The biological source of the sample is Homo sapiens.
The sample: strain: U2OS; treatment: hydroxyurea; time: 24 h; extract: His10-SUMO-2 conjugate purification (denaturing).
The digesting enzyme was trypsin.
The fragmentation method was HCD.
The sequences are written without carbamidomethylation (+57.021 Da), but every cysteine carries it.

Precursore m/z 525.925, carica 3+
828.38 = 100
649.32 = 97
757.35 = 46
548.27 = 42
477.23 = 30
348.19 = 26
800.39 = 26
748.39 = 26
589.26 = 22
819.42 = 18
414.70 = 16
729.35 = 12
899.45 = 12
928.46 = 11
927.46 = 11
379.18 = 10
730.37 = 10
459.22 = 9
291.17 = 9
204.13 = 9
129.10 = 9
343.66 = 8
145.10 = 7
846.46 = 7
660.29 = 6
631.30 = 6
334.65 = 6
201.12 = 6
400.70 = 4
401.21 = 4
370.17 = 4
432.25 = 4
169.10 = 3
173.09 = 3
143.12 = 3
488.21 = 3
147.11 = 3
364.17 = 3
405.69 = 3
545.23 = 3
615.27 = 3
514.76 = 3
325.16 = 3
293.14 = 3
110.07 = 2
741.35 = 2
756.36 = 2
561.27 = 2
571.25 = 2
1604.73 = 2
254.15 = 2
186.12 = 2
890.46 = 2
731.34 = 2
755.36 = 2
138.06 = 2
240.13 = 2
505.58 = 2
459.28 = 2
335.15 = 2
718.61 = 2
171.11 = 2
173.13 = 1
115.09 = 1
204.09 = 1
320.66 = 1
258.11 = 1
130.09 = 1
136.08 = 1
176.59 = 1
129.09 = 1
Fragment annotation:
129.10	y1-H2O
130.09	y1-NH3
143.12	AV-CO internal
145.10	TA-CO internal
147.11	y1
169.10	PA internal
171.11	AV internal
173.09	TA internal
173.13	VT-CO internal
186.12	y2-H2O
201.12	VT internal
204.13	y2
240.13	PAA internal
258.11	AEG internal
291.17	y3
325.16	y7^2
334.65	b6-H2O^2
335.15	b6-NH3^2
343.66	b6^2
348.19	y4
370.17	b7-H2O^2
379.18	b7^2
401.21	y9-H2O^2
405.69	b8-H2O^2
414.70	b8^2
459.22	y5-H2O
477.23	y5
488.21	b4
514.76	b10^2
548.27	y6
561.27	a5
571.25	b5-H2O
589.26	b5
631.30	y7-H2O
649.32	y7
729.35	a7
748.39	y8
757.35	b7
800.39	a8
819.42	y9
828.38	b8
890.46	y10
927.46	b9
928.46	b9 13C
Sequences that fit:
#1 SERDTPAAVTAEGSGK	confident
Share of listed intensity explained: 88% | Bonds covered: 12 of 15 | From protein: Zinc finger homeobox protein 4 (ZFHX4, Q86UP3) | Location: 1259-1274 | Neutral mass: 1574.753 Da | Order not fixed by the main ion series: S1-D4